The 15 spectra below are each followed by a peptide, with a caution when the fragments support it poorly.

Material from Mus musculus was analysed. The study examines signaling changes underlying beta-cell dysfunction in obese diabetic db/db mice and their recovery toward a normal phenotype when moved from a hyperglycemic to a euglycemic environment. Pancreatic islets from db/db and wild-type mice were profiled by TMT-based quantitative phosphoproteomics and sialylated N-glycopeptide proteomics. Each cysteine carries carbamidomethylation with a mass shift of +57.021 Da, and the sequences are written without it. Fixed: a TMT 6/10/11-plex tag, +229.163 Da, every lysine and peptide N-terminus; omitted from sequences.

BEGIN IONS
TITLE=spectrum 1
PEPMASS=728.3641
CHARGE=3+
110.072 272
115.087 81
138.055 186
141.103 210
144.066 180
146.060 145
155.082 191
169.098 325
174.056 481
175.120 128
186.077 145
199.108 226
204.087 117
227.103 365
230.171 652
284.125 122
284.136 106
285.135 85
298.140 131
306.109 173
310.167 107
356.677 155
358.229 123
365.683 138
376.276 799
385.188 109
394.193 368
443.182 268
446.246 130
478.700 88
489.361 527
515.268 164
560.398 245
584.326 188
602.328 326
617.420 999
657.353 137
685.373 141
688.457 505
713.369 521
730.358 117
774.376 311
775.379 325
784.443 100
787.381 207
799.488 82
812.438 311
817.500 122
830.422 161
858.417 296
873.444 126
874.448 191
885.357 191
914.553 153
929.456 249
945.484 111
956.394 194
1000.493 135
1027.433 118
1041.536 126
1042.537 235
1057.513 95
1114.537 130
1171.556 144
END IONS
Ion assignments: 230.171 is whole tag, 284.125 is int GPE, 298.140 is int PEA, 376.276 is y1, 446.246 is b2, 489.361 is y2, 515.268 is b3-H3PO4, 560.398 is y3, 617.420 is y4, 688.457 is y5, 730.358 is b5-H3PO4, 787.381 is b6-H3PO4, 799.488 is y6-H2O, 817.500 is y6, 858.417 is b7-H3PO4, 885.357 is b6, 914.553 is y7, 929.456 is b8-H3PO4, 956.394 is b7, 1000.493 is b9-H3PO4, 1027.433 is b8, 1057.513 is b10-H3PO4, 1114.537 is b11-H3PO4, 1171.556 is b12-H3PO4
Match: SES(ph)SQGAAAGGGPEAGALK (confidence 0.60) / SESS(ph)QGAAAGGGPEAGALK (confidence 0.40)
Taxon: Mus musculus | Neutral mass: 2182.070 Da

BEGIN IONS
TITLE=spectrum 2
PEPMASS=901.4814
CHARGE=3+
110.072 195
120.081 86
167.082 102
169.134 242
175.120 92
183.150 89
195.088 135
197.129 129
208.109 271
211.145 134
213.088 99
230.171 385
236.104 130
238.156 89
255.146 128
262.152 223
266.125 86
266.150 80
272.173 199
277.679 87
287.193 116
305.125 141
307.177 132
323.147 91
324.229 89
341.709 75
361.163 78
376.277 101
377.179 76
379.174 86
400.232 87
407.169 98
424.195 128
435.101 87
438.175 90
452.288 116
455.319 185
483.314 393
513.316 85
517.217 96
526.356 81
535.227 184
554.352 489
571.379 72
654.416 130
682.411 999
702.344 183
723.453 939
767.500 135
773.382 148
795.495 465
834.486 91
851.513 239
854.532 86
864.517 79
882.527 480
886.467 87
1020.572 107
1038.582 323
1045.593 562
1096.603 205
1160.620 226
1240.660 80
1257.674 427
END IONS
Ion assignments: nothing assigned
Match: not identified
Neutral mass: 2701.422 Da

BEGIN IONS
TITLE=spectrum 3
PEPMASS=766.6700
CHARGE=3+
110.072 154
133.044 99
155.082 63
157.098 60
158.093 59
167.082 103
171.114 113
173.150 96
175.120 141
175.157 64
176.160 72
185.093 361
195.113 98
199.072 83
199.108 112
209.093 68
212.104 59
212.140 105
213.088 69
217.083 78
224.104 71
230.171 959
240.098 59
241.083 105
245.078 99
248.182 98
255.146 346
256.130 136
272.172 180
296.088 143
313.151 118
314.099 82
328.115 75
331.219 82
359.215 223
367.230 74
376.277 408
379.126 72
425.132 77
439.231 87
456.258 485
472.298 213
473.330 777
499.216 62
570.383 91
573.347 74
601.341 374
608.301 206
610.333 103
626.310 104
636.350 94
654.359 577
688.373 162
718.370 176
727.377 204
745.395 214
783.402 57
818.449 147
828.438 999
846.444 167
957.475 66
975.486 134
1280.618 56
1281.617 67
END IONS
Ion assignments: 157.098 is int PS-CO, 158.093 is y1-NH3, 167.082 is int PS-H2O, 171.114 is int PT-CO, 175.120 is y1, 185.093 is int PS, 199.072 is int ES-H2O, 199.108 is int PT, 217.083 is int ES, 230.171 is whole tag, 245.078 is int DE, 255.146 is y2-NH3, 272.172 is y2, 331.219 is a1, 359.215 is b1, 439.231 is y4-NH3, 456.258 is y4, 472.298 is b2, 573.347 is a3, 601.341 is b3, 636.350 is y6-H2O, 654.359 is y6, 688.373 is b4, 727.377 is b5-H2O, 745.395 is b5, 783.402 is y7, 818.449 is a6, 828.438 is b6-H2O, 846.444 is b6, 957.475 is b7-H2O, 975.486 is b7
Match: ELESGTEES(ph)DEEPTPSPR (confidence 0.99)
Mods: phosphorylation on S9 | Taxon: Mus musculus | Neutral mass: 2296.988 Da | Order taken from the database: E8-E11, P13-T14, P15-S16

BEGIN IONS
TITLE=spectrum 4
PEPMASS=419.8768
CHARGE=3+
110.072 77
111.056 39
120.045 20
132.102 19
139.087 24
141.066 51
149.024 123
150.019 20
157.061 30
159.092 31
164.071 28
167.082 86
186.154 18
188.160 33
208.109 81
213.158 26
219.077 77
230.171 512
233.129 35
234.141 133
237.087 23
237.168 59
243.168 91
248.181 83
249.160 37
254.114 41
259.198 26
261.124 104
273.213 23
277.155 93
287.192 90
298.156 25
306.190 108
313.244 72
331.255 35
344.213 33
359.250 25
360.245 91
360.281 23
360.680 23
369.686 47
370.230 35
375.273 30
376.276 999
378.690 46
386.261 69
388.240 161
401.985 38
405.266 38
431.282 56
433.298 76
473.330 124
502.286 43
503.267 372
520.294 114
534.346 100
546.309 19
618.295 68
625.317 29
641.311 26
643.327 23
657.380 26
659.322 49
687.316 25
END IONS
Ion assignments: 230.171 is whole tag, 237.168 is y2(2+), 259.198 is a1, 287.192 is b1, 359.250 is y1-NH3, 360.245 is a2, 370.230 is b2-H2O, 376.276 is y1, 388.240 is b2, 473.330 is y2, 503.267 is b3, 618.295 is b4, 657.380 is y4-H3PO4, 687.316 is b5-H3PO4
Match: GTDDS(ph)PK (confidence 0.99)
Mods: phosphorylation on S5 | Neutral mass: 1256.609 Da | Order taken from the database: none

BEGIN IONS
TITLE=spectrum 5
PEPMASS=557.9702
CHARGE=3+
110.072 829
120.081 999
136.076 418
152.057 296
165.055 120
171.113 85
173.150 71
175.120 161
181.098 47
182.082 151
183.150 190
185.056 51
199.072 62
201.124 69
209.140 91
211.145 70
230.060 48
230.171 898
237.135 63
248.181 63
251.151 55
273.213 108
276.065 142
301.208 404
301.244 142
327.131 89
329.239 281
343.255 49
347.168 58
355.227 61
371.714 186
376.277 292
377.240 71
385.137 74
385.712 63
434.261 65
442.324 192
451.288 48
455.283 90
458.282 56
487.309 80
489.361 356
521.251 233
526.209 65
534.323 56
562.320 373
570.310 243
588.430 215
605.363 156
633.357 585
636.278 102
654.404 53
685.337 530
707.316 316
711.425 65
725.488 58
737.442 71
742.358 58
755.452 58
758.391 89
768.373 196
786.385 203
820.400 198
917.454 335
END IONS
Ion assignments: nothing assigned
Match: none found
Neutral mass: 1670.889 Da

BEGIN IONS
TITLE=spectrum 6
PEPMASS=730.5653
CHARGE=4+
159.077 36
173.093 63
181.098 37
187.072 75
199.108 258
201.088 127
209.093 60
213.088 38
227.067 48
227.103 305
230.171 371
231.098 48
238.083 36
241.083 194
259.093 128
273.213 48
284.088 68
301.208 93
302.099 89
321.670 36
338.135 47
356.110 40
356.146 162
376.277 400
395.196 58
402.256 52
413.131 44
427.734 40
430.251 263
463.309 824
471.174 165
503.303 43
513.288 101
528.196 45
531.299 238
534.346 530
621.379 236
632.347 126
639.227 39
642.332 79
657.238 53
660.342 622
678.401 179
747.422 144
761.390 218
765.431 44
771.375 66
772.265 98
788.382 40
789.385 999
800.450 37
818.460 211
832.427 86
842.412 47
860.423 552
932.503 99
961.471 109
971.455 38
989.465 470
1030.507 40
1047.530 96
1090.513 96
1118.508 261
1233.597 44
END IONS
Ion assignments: 159.077 is int SA, 173.093 is int EA-CO, 187.072 is int GE, 199.108 is int EP-CO, 201.088 is int EA, 209.093 is int EP-H2O, 213.088 is int ET-H2O, 227.103 is int EP, 230.171 is whole tag, 231.098 is int ET, 241.083 is int EE-H2O, 259.093 is int EE, 273.213 is a1, 284.088 is int EDG-H2O, 301.208 is b1, 302.099 is int EDG, 338.135 is int EEP-H2O, 356.146 is int EEP, 376.277 is y1, 402.256 is a2, 430.251 is b2, 463.309 is y2, 471.174 is int PEED, 503.303 is a3, 513.288 is b3-H2O, 528.196 is int PEEDG, 531.299 is b3, 534.346 is y3, 621.379 is y4, 632.347 is a4, 642.332 is b4-H2O, 657.238 is int PEEDGE, 660.342 is b4, 678.401 is y5, 747.422 is y6-H3PO4, 761.390 is a5, 771.375 is b5-H2O, 789.385 is b5, 818.460 is y7-H3PO4, 832.427 is a6, 842.412 is b6-H2O, 860.423 is b6, 932.503 is y8-H3PO4, 961.471 is a7, 971.455 is b7-H2O, 989.465 is b7, 1047.530 is y9-H3PO4, 1090.513 is a8, 1118.508 is b8, 1233.597 is y11-H3PO4
Match: AETEEAEEPEEDGEDNAS(ph)GSASK (confidence 0.99)
Mods: phosphorylation on S18 | Taxon: Mus musculus | Neutral mass: 2918.232 Da | Order taken from the database: P9-S18

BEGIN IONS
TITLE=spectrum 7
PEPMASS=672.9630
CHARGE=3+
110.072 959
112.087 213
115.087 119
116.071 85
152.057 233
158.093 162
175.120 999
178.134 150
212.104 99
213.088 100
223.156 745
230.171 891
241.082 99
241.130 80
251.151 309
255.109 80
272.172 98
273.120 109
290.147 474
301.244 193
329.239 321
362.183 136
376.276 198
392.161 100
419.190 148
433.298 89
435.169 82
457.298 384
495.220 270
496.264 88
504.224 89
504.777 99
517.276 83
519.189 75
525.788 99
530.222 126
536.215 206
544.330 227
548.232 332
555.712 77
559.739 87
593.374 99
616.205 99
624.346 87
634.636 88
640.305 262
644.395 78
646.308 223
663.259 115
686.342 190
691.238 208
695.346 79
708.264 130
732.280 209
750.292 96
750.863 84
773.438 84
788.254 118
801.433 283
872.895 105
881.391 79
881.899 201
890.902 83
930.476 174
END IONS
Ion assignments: 112.087 is imm. R-NH3, 158.093 is y1-NH3, 175.120 is y1, 230.171 is whole tag, 273.120 is y2-NH3, 290.147 is y2, 301.244 is a1, 329.239 is b1, 419.190 is y3, 457.298 is b2, 495.220 is y8-H3PO4(2+), 530.222 is y4-H2O, 544.330 is b3, 548.232 is y4, 559.739 is y9-H3PO4(2+), 640.305 is p-H3PO4(3+), 663.259 is y5, 686.342 is b10-H3PO4(2+), 732.280 is y6-H3PO4, 750.863 is b11-H3PO4(2+), 773.438 is a5, 801.433 is b5, 872.895 is b13-H3PO4(2+), 930.476 is b6
Match: VQSQEETRS(ph)DEEDR (confidence 0.65) / VQSQEET(ph)RSDEEDR (confidence 0.35)
Taxon: Mus musculus | Neutral mass: 2015.867 Da

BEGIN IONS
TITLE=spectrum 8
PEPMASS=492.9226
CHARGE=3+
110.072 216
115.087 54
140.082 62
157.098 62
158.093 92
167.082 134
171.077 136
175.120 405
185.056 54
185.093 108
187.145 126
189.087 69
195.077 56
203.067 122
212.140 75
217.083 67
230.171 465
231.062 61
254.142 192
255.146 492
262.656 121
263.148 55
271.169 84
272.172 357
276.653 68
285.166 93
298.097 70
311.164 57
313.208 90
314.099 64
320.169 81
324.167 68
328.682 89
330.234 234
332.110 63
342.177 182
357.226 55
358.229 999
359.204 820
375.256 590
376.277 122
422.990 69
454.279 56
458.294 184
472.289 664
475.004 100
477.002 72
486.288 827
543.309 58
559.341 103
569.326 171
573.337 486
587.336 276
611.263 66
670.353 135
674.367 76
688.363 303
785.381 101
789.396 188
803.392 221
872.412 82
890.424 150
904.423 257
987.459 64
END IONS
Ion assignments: 230.171 is whole tag, 359.204 is b1, 376.277 is y1, 454.279 is b2-H2O, 472.289 is b2, 573.337 is b3, 670.353 is b4-H2O, 688.363 is b4, 789.396 is b5, 904.423 is y5, 987.459 is y6-H2O
Match: ELTDTMT(ph)K (confidence 0.55) / ELTDT(ph)MTK (confidence 0.35)
Neutral mass: 1475.746 Da

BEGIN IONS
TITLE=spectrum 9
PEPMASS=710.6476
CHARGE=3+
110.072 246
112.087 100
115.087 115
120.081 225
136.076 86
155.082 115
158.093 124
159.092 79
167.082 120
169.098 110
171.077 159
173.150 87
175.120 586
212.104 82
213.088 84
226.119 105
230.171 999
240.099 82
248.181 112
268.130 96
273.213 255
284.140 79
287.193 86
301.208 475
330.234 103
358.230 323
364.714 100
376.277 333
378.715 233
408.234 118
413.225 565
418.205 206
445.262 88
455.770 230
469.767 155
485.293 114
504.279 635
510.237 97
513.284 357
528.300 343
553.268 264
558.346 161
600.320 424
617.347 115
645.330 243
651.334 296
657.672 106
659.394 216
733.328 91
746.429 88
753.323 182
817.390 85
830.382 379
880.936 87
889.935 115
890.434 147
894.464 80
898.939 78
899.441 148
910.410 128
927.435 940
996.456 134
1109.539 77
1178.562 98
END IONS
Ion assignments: 112.087 is imm. R-NH3, 158.093 is y1-NH3, 159.092 is imm. W, 175.120 is y1, 230.171 is whole tag, 273.213 is a1, 284.140 is int PW, 301.208 is b1, 378.715 is b5(2+), 413.225 is b6-H3PO4(2+), 418.205 is y3, 469.767 is b7-H3PO4(2+), 485.293 is b3, 510.237 is int PPWE, 553.268 is b8-H3PO4(2+), 600.320 is b4, 733.328 is y5, 753.323 is int PPWEQD, 830.382 is y6, 910.410 is y7-NH3, 927.435 is y7, 996.456 is y8-H3PO4, 1109.539 is y9-H3PO4
Match: APSDRS(ph)LS(ph)PPWEQDR (confidence 0.99)
Mods: phosphorylation on S6 and phosphorylation on S8 | Taxon: Mus musculus | Neutral mass: 2128.921 Da | Order taken from the database: P2-S3, S6-S8, W11-E12, Q13-D14

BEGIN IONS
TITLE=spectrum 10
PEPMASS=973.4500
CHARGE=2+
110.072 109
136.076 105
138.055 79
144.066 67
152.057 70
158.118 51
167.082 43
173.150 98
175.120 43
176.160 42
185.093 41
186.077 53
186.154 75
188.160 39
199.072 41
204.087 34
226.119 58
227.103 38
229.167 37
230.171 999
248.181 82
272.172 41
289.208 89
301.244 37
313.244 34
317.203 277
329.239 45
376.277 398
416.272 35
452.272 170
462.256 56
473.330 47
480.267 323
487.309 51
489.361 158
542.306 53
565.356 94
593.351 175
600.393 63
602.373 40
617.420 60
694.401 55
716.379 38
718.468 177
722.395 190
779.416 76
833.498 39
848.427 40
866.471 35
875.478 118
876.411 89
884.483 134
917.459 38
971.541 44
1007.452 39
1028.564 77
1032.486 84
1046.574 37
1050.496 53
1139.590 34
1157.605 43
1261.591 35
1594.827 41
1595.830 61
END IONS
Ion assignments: 136.076 is imm. Y, 230.171 is whole tag, 289.208 is a1, 317.203 is b1, 376.277 is y1, 452.272 is a2, 462.256 is b2-H2O, 480.267 is b2, 489.361 is y2, 565.356 is a3, 593.351 is b3, 600.393 is y3-NH3, 617.420 is y3, 694.401 is a4, 718.468 is y4, 722.395 is b4, 779.416 is b5, 833.498 is y5
Match: SYLEGS(ph)S(ph)DTQLK (confidence 0.98)
Mods: phosphorylation on S6 and phosphorylation on S7 | Taxon: Mus musculus | Neutral mass: 1944.885 Da | Order taken from the database: none

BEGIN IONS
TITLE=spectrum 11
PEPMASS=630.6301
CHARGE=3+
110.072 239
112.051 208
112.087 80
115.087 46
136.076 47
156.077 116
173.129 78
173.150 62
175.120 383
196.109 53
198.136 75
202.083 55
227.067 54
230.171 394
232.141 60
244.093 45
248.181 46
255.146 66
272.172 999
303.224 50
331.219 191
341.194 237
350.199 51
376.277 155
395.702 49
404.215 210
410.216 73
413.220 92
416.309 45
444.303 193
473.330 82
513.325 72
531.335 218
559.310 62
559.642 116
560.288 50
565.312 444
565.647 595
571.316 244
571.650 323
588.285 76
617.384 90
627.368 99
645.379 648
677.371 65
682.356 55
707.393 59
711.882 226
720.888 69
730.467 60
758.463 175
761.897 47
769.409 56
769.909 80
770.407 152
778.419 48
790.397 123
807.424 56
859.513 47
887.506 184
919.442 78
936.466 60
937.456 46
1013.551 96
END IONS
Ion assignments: 112.087 is imm. R-NH3, 175.120 is y1, 230.171 is whole tag, 255.146 is y2-NH3, 272.172 is y2, 303.224 is a1, 331.219 is b1, 341.194 is y3-H3PO4, 416.309 is a2, 444.303 is b2, 513.325 is b3-H2O, 531.335 is b3, 617.384 is a4, 627.368 is b4-H2O, 645.379 is b4, 677.371 is b11-H3PO4(2+), 730.467 is a5, 758.463 is b5, 859.513 is a6, 887.506 is b6, 1013.551 is b8-H3PO4
Match: TISNLEGS(ph)PSRS(ph)PR (confidence 0.60) / TISNLEGSPS(ph)RS(ph)PR (confidence 0.30) / TISNLEGS(ph)PS(ph)RSPR (confidence 0.05)
Taxon: Mus musculus | Neutral mass: 1888.868 Da

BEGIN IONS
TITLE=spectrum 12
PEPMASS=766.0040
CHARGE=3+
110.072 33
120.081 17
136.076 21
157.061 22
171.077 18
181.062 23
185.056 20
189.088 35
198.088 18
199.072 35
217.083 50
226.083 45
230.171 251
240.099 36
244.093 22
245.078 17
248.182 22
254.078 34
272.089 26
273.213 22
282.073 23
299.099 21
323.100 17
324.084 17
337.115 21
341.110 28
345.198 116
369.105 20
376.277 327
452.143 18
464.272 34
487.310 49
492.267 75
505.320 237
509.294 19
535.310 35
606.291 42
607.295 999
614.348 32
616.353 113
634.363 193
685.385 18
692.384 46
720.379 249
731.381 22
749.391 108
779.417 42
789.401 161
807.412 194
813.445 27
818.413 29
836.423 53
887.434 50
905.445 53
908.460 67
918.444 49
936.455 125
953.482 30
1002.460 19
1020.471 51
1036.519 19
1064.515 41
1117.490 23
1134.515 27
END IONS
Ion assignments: 120.081 is imm. F, 189.088 is int SE-CO, 199.072 is int SE-H2O, 217.083 is int SE, 230.171 is whole tag, 245.078 is int DE, 345.198 is b1, 376.277 is y1, 464.272 is a2, 487.310 is y2-H2O, 492.267 is b2, 505.320 is y2, 607.295 is b3, 616.353 is y3-H2O, 634.363 is y3, 692.384 is a4, 720.379 is b4, 731.381 is y4-H2O, 749.391 is y4, 779.417 is a5, 789.401 is b5-H2O, 807.412 is b5, 818.413 is y5-H2O, 836.423 is y5, 905.445 is y6-H3PO4, 908.460 is a6, 918.444 is b6-H2O, 936.455 is b6, 1020.471 is y7-H3PO4, 1036.519 is a7, 1064.515 is b7, 1134.515 is y8-H3PO4
Match: DFDISEQNDS(ph)SDEEK (confidence 0.85) / DFDISEQNDSS(ph)DEEK (confidence 0.15)
Mods: phosphorylation on S10 | Taxon: Mus musculus | Neutral mass: 2294.990 Da | Order taken from the database: N8-S10

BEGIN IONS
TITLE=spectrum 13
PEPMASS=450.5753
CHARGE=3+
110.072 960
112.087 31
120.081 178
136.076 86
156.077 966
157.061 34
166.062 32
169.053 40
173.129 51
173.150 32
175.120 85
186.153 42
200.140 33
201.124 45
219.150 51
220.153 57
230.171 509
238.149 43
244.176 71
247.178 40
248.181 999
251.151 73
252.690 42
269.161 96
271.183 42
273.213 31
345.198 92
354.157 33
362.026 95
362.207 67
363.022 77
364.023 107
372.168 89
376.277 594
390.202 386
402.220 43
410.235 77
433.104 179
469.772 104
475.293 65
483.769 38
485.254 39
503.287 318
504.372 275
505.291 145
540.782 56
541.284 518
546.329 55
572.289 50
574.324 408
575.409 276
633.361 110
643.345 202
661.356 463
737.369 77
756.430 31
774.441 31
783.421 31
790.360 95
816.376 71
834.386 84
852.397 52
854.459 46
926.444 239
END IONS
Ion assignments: nothing assigned
Match: unidentified
Neutral mass: 1348.704 Da

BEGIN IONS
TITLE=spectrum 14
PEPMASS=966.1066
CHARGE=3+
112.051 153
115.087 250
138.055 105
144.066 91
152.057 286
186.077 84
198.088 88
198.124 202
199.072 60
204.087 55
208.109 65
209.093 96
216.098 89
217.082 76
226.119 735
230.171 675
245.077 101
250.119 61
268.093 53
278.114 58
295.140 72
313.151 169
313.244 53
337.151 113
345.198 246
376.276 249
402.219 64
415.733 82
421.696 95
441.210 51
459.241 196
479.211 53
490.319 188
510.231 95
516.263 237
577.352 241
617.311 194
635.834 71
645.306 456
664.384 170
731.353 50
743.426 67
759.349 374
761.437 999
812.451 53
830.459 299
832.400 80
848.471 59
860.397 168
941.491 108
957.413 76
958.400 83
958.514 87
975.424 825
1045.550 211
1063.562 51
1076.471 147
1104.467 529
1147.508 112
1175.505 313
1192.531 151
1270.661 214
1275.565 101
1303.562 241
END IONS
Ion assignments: 198.088 is int NT-H2O, 198.124 is int QP-CO, 199.072 is int TD-H2O, 216.098 is int NT, 217.082 is int TD, 226.119 is int QP, 230.171 is whole tag, 245.077 is int DE, 295.140 is int PQS-H2O, 313.151 is int PQS, 345.198 is b1, 376.276 is y1, 402.219 is b2, 415.733 is y6-H3PO4(2+), 441.210 is int QPQS, 459.241 is b3, 490.319 is y2, 516.263 is b4, 577.352 is y3, 617.311 is a5, 635.834 is y10-H3PO4(2+), 645.306 is b5, 664.384 is y4, 731.353 is a6, 743.426 is y5-H2O, 759.349 is b6, 761.437 is y5, 830.459 is y6-H3PO4, 832.400 is a7, 860.397 is b7, 957.413 is b8-H2O, 958.400 is b8-NH3, 958.514 is y7-H3PO4, 975.424 is b8, 1045.550 is y8-H3PO4, 1076.471 is a9, 1104.467 is b9, 1147.508 is a10, 1175.505 is b10, 1270.661 is y10-H3PO4, 1275.565 is a11, 1303.562 is b11
Match: DGGGENTDEAQPQPQSQS(ph)PSSNK (confidence 0.95) / DGGGENTDEAQPQPQS(ph)QSPSSNK (confidence 0.05)
Mods: phosphorylation on S18 | Neutral mass: 2895.298 Da | Order taken from the database: P12-S18

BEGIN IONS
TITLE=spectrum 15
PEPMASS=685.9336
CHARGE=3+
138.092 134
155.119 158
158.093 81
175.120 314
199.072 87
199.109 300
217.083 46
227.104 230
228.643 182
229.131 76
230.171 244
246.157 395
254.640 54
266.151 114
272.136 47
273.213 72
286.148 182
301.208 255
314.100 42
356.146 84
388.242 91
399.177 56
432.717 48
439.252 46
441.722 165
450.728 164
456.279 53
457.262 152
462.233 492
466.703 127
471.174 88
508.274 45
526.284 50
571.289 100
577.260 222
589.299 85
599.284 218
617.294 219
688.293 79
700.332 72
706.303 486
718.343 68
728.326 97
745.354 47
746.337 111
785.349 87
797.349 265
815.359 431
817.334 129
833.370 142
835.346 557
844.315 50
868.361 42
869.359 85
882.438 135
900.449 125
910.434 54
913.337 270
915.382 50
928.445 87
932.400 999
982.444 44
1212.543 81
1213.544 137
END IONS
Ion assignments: 158.093 is y1-NH3, 175.120 is y1, 199.072 is int SE-H2O, 199.109 is int PE-CO, 217.083 is int SE, 227.104 is int PE, 229.131 is y2-NH3, 230.171 is whole tag, 246.157 is y2, 273.213 is a1, 301.208 is b1, 356.146 is int PEE, 388.242 is b2, 457.262 is b3-H3PO4, 462.233 is y4, 466.703 is y8(2+), 471.174 is int PEED, 577.260 is y5, 617.294 is b4-H3PO4, 688.293 is y6-H2O, 706.303 is y6, 746.337 is b5-H3PO4, 817.334 is y7-H2O, 835.346 is y7, 844.315 is b5, 913.337 is b6-H3PO4, 932.400 is y8
Match: ASS(ph)CES(ph)IPEEDSEAR (confidence 0.95)
Mods: phosphorylation on S3 and phosphorylation on S6 | Taxon: Mus musculus | Neutral mass: 2054.779 Da | Order taken from the database: S3-E5, S6-I7, S12-E13